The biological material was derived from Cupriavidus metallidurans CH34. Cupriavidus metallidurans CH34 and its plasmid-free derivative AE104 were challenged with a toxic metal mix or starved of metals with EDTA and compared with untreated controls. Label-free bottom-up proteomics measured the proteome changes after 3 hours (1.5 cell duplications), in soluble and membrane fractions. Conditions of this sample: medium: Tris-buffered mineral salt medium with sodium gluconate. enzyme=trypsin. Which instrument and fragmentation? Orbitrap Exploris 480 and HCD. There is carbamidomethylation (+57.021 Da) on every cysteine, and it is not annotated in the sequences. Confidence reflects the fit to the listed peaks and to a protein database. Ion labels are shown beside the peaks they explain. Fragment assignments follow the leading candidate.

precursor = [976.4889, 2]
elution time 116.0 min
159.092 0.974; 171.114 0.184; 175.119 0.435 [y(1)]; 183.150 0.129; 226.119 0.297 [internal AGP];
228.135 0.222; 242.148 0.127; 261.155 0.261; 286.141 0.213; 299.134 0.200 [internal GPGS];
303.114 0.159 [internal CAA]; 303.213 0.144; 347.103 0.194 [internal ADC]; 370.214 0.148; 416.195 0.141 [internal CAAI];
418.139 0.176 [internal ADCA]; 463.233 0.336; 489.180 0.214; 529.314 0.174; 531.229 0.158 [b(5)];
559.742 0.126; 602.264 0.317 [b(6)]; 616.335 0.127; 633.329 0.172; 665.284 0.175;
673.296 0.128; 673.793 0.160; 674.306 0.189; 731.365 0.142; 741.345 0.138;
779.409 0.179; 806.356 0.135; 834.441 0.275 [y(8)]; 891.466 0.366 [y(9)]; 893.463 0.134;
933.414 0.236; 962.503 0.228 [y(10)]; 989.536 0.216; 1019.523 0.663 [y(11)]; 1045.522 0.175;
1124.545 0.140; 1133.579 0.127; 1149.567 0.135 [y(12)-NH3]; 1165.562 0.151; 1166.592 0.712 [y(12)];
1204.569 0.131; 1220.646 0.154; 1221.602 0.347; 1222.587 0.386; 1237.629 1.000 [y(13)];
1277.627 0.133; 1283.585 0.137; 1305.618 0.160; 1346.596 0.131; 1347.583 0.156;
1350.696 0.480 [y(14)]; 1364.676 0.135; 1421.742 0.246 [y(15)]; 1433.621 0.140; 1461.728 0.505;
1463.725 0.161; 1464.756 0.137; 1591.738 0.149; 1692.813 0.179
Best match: LADCAAIAFGAGPGSFTGLR
Est. probability: 90%
Molecular formula: C86H134N24O26S
Calculated monoisotopic mass: 1950.9622 Da
Error: +0.5 ppm
Intensity explained: 40%
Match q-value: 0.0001
Protein: O-Sialoglycoprotein endopeptidase (yeaZ, Q1LNJ8)
Residues: 87-106
Protein's organism: Cupriavidus metallidurans
Neutral mass: 1950.963 Da
Order not fixed by the main ion series: L1-A5, P13-L19